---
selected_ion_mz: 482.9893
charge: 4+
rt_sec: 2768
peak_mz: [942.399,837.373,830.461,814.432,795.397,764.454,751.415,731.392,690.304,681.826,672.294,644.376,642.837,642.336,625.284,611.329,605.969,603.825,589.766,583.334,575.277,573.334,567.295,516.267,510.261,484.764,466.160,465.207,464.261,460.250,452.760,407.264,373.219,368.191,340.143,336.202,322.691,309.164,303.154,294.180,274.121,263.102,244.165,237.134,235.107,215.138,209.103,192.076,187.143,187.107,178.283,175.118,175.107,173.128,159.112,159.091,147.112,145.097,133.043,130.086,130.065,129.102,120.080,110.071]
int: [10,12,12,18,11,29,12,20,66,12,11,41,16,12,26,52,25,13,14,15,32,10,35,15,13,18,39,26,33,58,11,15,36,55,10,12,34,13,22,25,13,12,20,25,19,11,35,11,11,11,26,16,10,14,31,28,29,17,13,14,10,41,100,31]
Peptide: AHMESDKHLEALC(cam)LFK [0.99]
Modified residues: carbamidomethylation on C13
Calculated mass: 1927.9284 Da
Mass error: -0.2 ppm
Matched intensity: 29%
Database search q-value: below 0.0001
Organism: Homo sapiens
Observed mass: 1927.928 Da
Residues the ladder does not order: A1-H2, E4-E10
Ion assignments:
147.11 y1
294.18 y2
407.26 y3
567.30 y4
751.42 y6
795.40 y13^2+
209.10 b2
340.14 b3
589.77 b10^2+
625.28 b11^2+
681.83 b12^2+
129.10 y1-18
130.09 y1-17
110.07 imm. H
120.08 imm. F
133.04 imm. C(cam)

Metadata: Taxon: Homo sapiens. Experimental condition: strain: U2OS; material: cells; genotype: overexpression of TMEM55B-GFP; extract: GFP immunoprecipitation, gel bands. Peptides were produced with trypsin as the protease. Mass spectrometer Orbitrap Fusion Lumos, fragmentation HCD.